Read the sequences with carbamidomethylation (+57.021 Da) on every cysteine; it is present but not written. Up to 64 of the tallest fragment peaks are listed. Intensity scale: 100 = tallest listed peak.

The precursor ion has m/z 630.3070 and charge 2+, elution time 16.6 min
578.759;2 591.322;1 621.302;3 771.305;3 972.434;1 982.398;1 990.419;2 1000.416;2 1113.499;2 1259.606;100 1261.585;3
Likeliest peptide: IREY[Phospho]EQTLK 90%
Modifications: phosphorylation on Y4
Share of listed intensity explained: 94%
Bond coverage: 4 of 8
Observed mass: 1258.599 Da
Order not fixed by the main ion series: I1-R2, E3-E5, Q6-T7
Peak labels:
621.302	precursor-H2O²⁺
771.305	b5
982.398	b7-H2O
990.419	y7
1000.416	b7
1113.499	b8
1259.606	precursor

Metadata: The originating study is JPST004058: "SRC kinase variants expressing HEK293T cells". Taxonomy: Homo sapiens. Proteins were subjected to digestion with trypsin.